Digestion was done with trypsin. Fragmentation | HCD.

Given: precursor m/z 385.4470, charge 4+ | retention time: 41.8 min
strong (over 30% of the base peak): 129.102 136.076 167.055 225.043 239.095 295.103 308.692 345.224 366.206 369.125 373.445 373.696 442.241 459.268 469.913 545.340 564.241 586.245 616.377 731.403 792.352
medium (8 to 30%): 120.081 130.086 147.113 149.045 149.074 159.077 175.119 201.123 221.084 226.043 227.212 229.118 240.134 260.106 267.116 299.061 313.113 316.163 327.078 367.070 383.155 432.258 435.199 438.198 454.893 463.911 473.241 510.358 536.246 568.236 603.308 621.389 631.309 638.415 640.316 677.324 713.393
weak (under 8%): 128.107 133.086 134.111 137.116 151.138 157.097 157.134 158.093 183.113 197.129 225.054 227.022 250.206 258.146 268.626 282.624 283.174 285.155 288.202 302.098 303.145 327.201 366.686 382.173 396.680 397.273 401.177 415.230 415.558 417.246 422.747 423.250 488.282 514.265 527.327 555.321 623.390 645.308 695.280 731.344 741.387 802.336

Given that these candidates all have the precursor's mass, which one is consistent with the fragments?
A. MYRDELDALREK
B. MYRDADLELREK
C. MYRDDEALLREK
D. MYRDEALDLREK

MYRDELDALREK (A).

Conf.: near certain
Fragment matches:
ion	m/z
y11³⁺	469.913
y5²⁺	308.692
internal YRDE	564.241
y6	731.403
y5	616.377
y1-H2O	129.102
imm(Y)	136.076
y4	545.340
y6²⁺	366.206
y3	432.258
y1-NH3	130.086
y1	147.113
a2	267.116
internal YRD	435.199
y6-H2O	713.393
internal RDEL	514.265
y10³⁺	415.558
y3-NH3	415.230
y7²⁺	422.747
internal RDE	401.177
b5	695.280
y4-H2O	527.327
y2-H2O	258.146